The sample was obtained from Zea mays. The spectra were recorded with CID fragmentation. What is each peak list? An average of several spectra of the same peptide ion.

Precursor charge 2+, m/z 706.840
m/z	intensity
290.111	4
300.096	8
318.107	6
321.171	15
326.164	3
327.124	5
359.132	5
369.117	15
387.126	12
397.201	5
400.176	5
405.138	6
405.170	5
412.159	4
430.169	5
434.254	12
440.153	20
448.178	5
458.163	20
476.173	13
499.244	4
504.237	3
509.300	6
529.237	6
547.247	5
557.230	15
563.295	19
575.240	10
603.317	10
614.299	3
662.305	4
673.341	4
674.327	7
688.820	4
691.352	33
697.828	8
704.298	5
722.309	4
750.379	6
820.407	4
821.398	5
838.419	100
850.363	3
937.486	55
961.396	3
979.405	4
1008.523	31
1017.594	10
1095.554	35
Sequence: EGMSAVFQEISSK
Probability: 0.99
PTMs: none
Monoisotopic mass: 1411.6653 Da
Explained intensity: 79%
Backbone bonds with an ion: 8 of 12
Explained peaks:
838.419  y7
937.486  y8
1095.554  y10
691.352  y6
1008.523  y9
458.163  b5-H2O
563.295  y5
321.171  y3
557.230  b6-H2O
476.173  b5
387.126  b4-H2O
434.254  y4
575.240  b6
697.828  prec-H2O 2+
300.096  b3-H2O
674.327  y6-NH3
318.107  b3
405.138  b4
547.247  a6
704.298  b7-H2O
821.398  y7-NH3
405.170  int(FQE)
448.178  a5
820.407  y7-H2O
722.309  b7
290.111  a3
979.405  b9
673.341  y6-H2O
504.237  int(VFQE)
850.363  b8
961.396  b9-H2O